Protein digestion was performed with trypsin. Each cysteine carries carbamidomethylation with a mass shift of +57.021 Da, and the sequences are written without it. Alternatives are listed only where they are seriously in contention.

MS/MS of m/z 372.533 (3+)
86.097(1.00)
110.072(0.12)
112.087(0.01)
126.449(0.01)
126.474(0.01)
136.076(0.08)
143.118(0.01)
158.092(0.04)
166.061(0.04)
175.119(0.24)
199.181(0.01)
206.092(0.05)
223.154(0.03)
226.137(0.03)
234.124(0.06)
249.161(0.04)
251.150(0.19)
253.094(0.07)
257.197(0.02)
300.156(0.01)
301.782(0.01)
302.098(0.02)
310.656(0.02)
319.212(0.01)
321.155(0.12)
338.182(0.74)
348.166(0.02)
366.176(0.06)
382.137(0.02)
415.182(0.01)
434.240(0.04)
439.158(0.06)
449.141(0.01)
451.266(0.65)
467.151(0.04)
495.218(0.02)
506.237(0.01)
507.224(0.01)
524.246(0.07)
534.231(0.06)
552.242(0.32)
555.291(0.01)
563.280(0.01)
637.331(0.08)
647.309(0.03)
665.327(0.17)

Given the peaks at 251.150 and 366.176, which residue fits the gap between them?
The distance between the peaks is 115.026, which fits the residue mass of aspartate (D), 115.027.

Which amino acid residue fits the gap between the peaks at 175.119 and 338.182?
Delta = 163.063; match: tyrosine (Y) (residue mass 163.063).

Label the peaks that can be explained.
immonium L/I at 86.097 | y2+ at 338.182 | y3+ at 451.266 | b5+ at 552.242 | y1+ at 175.119 | b2+ at 251.150 | b6+ at 665.327 | y2-NH3+ at 321.155 | immonium H at 110.072 | a6+ at 637.331 | immonium Y at 136.076 | int. HD at 253.094 | a5+ at 524.246 | b3+ at 366.176 | int. HDEG at 439.158 | b5-H2O+ at 534.231 | y3-NH3+ at 434.240 | y1-NH3+ at 158.092 | a2+ at 223.154 | b6-H2O+ at 647.309 | y3++ at 226.137 | b4+ at 495.218 | int. DEG at 302.098 | int. HDE at 382.137 | b3-H2O+ at 348.166 | int. DEGL at 415.182 | int. EGL at 300.156 | immonium R-NH3 at 112.087

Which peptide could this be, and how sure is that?
LHDEGLIYR (0.99)

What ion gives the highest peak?
That peak, m/z 86.097, is immonium L/I: the immonium ion of leucine or isoleucine.

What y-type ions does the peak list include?
y1, y2 and y3.

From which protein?
Valine--tRNA ligase, mitochondrial (SMACR_05409, A0A8S8ZMW2), residues 290 to 298.